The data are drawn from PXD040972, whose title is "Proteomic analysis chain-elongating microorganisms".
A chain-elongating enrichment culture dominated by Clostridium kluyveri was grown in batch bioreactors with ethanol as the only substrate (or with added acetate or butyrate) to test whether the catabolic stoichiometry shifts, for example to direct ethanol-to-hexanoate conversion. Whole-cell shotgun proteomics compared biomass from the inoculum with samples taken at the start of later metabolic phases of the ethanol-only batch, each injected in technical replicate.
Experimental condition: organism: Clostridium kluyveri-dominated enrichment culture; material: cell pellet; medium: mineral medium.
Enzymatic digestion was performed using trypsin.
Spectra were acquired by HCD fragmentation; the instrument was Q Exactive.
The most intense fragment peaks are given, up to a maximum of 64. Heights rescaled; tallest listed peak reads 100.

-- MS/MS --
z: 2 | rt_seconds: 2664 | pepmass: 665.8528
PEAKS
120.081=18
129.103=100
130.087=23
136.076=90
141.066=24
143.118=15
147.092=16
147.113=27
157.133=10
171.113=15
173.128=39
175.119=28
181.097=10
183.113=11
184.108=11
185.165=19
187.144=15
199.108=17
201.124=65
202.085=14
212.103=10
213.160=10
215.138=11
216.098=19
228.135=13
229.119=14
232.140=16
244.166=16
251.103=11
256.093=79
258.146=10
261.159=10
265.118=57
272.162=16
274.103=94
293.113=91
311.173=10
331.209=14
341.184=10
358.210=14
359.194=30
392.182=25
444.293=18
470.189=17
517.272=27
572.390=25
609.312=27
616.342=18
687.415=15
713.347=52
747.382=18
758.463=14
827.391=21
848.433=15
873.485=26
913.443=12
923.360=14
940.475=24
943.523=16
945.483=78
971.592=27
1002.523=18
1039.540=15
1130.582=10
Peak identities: 201.124 = b2; 173.128 = a2; 175.119 = y1; 609.312 = y11++; 873.485 = y8; 572.390 = y5; 1002.523 = y9; 444.293 = y4; 232.140 = y2; 687.415 = y6; 331.209 = y3; 183.113 = b2-H2O; 311.173 = b3-H2O; 1130.582 = y10
Best match: ISQEDADKIVGR
Confidence: confident, 99%
PTMs: none; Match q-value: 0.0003; Neutral mass: 1329.691 Da; Residues whose order the peaks leave open: D5-A6
Probable second peptide in the scan: YEVLNPEENPK (2+), giving 147.113 = y1; 244.166 = y2; 293.113 = b2; 358.210 = y3; 392.182 = b3; 713.347 = y6; 827.391 = y7; 940.475 = y8; 1039.540 = y9